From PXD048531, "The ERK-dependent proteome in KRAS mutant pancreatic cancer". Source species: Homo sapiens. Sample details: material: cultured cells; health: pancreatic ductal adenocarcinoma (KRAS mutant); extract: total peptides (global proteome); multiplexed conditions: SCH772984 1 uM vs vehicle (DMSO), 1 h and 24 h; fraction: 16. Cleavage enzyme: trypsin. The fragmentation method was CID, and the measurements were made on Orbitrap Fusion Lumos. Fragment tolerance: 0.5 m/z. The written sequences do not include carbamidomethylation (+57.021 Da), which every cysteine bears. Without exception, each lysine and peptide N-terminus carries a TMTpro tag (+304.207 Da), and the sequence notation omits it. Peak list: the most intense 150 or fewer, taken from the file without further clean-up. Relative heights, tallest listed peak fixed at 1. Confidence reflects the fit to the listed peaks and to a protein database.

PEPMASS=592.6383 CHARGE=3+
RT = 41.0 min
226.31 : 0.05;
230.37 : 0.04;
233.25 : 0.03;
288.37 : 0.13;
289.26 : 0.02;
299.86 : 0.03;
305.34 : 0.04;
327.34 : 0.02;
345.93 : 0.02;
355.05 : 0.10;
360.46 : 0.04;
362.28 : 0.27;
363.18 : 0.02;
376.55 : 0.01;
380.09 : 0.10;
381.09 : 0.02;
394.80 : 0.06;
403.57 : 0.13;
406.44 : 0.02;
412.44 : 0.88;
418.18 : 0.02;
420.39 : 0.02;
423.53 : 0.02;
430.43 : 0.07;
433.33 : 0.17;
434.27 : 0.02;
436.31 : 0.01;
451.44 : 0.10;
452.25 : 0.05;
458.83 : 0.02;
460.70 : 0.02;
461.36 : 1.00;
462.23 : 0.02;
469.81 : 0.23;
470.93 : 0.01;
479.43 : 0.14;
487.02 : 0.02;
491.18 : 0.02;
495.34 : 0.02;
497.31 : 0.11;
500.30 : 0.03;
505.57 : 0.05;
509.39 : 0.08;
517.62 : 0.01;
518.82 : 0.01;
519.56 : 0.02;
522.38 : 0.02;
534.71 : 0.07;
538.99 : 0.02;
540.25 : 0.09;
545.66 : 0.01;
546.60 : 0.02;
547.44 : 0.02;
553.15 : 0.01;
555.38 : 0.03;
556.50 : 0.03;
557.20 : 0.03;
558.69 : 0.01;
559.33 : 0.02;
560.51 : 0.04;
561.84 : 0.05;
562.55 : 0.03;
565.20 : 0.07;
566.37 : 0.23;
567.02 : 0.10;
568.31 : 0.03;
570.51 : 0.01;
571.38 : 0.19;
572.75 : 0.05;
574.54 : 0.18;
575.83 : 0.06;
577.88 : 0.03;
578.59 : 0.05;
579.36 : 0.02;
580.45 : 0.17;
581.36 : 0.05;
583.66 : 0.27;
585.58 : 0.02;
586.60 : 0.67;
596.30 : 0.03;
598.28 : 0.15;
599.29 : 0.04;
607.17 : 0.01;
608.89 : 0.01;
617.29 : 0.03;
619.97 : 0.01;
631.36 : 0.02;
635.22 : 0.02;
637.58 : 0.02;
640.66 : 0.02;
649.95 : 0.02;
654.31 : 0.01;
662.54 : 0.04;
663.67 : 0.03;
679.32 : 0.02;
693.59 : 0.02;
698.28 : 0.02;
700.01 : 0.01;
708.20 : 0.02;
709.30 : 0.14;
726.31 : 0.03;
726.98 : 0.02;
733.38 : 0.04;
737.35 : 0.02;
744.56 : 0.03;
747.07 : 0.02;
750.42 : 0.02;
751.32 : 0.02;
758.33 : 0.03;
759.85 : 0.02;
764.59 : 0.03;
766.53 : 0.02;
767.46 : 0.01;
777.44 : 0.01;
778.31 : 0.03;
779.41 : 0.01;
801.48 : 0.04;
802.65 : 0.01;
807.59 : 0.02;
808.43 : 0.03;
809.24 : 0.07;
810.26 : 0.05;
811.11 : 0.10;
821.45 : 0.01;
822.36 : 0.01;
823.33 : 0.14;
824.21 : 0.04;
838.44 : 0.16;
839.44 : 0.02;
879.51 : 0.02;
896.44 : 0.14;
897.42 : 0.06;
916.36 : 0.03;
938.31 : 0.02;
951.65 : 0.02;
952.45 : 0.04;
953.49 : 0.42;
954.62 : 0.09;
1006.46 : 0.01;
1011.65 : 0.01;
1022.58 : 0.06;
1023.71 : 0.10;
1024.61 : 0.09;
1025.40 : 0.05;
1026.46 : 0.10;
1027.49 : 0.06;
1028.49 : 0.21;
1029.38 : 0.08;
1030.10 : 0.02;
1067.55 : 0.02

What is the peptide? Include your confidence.
GFSLEDPQTHANR
Confidence: 0.99

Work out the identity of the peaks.
362.28 = b1; 363.18 = b1 13C; 412.44 = y7^2+; 469.81 = y8^2+; 497.31 = y4; 509.39 = b2; 568.31 = a3; 586.60 = p-H2O^3+; 596.30 = b3; 598.28 = y5; 599.29 = y5 13C; 726.31 = y6; 823.33 = y7; 824.21 = y7 13C; 838.44 = b5; 839.44 = b5 13C; 953.49 = b6; 954.62 = b6 13C; 1067.55 = y9

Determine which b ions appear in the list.
b1, b2, b3, b5 and b6.

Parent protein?
Heat shock protein HSP 90-alpha (HSP90AA1, P07900), residues 675 to 687.

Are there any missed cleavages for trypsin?
No, none.